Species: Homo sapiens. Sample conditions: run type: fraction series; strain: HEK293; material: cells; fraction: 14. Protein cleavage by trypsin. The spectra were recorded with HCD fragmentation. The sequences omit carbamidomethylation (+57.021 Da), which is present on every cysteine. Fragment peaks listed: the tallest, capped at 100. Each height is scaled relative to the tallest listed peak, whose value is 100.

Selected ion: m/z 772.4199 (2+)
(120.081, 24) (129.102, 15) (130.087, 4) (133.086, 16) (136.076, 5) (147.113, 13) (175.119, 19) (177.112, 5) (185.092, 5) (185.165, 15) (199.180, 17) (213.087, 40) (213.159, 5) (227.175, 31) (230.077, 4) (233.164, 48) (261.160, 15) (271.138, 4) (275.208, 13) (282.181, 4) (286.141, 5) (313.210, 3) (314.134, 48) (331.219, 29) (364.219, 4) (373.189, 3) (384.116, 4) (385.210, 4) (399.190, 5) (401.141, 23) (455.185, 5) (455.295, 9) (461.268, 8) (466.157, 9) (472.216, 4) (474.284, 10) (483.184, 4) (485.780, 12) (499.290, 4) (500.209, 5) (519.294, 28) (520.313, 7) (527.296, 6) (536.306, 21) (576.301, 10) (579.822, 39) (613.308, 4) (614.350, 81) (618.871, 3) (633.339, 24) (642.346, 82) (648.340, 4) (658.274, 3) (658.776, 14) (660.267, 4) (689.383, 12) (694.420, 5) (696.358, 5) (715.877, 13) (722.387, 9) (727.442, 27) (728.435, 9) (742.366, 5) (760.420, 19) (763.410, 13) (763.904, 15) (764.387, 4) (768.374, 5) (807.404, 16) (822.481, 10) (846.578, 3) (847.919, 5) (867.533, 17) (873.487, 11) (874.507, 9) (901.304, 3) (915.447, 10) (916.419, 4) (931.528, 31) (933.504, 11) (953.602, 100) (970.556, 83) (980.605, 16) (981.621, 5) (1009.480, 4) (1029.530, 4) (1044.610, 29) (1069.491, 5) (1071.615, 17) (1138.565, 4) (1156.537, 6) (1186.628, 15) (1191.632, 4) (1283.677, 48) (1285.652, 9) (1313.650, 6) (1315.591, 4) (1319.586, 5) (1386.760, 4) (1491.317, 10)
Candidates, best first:
#1 LFPDTPLALDAN[+0.9840]KK, 0.99
Elemental formula: C71H114N16O22; Cleavages seen: 11 of 13; From protein: Interleukin enhancer-binding factor 3 (ILF3, Q12906)
Marked peaks:
mz,ion
970.556,y9
642.346,y12++
233.164,a2
314.134,PDT internal
1283.677,y12
633.339,y12-H2O++
120.081,imm(F)
536.306,y10++
760.420,y7
1071.615,y10
763.904,precursor-NH3++
261.160,b2
1186.628,y11
129.102,y1-H2O
763.410,precursor-H2O++
275.208,y2
715.877,y13++
147.113,y1
485.780,y9++
689.383,y6
576.301,y5
461.268,y4
527.296,y10-H2O++
282.181,PLA internal
130.087,y1-NH3